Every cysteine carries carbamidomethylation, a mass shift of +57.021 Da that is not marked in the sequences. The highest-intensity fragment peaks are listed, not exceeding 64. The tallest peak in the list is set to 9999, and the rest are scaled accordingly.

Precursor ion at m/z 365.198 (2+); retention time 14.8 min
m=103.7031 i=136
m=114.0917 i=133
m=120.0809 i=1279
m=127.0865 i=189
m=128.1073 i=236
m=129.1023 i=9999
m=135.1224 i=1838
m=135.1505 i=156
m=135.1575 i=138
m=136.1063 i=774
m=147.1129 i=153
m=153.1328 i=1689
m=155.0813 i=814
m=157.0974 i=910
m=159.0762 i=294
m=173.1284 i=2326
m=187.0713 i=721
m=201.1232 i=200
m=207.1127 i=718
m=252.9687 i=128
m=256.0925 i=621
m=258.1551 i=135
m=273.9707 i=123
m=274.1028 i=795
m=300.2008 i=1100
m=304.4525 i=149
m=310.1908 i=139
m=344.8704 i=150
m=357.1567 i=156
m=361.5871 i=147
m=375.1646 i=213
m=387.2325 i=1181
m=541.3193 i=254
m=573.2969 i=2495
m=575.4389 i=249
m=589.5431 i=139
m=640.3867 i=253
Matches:
1. GVGESFK(+6.02): fairly confident, 95%
Theoretical neutral mass: 728.3800 Da | Share of listed intensity explained: 76% | From protein: Hypoxia up-regulated protein 1 (Hyou1, Q9JKR6) | Species: Mus musculus | Observed mass: 728.381 Da | Order not fixed by the main ion series: G1-V2, G3-E4
Fragment annotation: y1 at 153.1328, y2 at 300.2008, y3 at 387.2325, y5 at 573.2969, b2 at 157.0974, y1-H2O at 135.1224, y1-NH3 at 136.1063, a2 at 129.1023, GE-CO internal at 159.0762, GE internal at 187.0713, GES-H2O internal at 256.0925, GES internal at 274.1028, imm. F at 120.0809

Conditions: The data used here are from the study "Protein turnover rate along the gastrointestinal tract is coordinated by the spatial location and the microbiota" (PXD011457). In terms of species, the sample is from Mus musculus. Sample details: treatment: germ-free. The sample was digested using trypsin. The fragments were produced by HCD.